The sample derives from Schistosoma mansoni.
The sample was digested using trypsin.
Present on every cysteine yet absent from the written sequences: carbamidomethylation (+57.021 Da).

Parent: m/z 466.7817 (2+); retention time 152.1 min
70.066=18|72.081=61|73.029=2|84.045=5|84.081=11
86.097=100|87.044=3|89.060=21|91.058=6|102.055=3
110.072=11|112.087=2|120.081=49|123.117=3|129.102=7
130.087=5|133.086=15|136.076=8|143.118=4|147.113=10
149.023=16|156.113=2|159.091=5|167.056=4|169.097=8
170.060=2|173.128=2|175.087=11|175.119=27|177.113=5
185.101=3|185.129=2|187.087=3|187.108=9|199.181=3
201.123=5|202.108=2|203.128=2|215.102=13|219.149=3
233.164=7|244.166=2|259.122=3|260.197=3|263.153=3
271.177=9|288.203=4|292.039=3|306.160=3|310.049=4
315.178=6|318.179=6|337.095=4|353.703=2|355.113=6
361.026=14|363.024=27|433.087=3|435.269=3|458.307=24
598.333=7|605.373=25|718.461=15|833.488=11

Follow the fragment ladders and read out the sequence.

The precursor ion (m/z 466.7817, charge 2+) has a neutral mass of 931.549 Da.

y series (read from the C-terminus; start 19.018, water plus a proton):
y1 175.119: +156.101 = R
y2 288.203: +113.084 = L/I
y4 458.307: +170.104 = a gap that fits A + V, or G + L/I (order open)
y5 605.373: +147.066 = F
y6 718.461: +113.088 = L/I
y7 833.488: +115.027 = D
From the last y ion up to MH+: 99.07 = V

These steps get as far as VDLF(170.104 Da)LR, leaving the gaps open. Any L could be I.

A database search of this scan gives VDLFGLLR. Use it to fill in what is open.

The gap of 170.104 is GL, calculated 170.106.
The whole peptide comes to 931.549 Da, against 931.549 measured.

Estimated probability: 0.99
Interpreted peaks:
y1 175.119
y2 288.203
y4 458.307
y5 605.373
y6 718.461
y7 833.488
b2 215.102
y2-17 271.177
a2 187.108
internal LFG 318.179
Imm-V 72.081
Imm-L/I 86.097
Imm-R-17 112.087
Imm-F 120.081